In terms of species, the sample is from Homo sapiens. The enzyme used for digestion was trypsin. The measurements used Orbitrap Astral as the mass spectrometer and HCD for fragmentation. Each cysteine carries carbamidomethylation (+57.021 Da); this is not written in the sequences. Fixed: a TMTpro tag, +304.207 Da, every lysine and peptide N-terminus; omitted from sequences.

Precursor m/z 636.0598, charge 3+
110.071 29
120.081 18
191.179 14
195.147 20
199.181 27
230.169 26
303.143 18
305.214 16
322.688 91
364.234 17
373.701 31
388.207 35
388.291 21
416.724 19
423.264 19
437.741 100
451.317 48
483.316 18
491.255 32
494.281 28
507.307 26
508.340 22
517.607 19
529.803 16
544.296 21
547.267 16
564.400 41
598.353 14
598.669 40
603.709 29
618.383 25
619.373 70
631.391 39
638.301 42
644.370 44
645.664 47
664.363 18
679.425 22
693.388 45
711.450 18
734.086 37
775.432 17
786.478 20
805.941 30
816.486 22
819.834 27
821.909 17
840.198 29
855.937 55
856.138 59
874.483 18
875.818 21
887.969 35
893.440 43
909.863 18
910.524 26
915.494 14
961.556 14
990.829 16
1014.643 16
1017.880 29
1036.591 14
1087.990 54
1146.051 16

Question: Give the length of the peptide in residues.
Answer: 11 residues long.

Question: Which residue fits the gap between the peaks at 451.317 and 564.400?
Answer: The gap amounts to 113.083; the matching residue is leucine or isoleucine (L/I) at residue mass 113.084.

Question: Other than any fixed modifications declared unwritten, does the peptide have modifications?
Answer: None to report.

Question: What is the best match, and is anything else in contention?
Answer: TTHMVLLEIIK, probability 0.99

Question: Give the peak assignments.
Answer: 110.071 = immonium H | 305.214 = whole tag | 322.688 = b3++ | 388.207 = b4++ | 437.741 = b5++ | 451.317 = y1+ | 494.281 = b6++ | 507.307 = b2+ | 508.340 = y6-NH3++ | 564.400 = y2+ | 644.370 = b3+ | 874.483 = b5+

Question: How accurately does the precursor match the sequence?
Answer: Referenced to the computed m/z of 636.0612, the error is -2.2 ppm.

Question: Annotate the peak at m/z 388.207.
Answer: You are looking at b4++ at m/z 388.207, which corresponds to the first 4 residues (TTHM), charge 2+.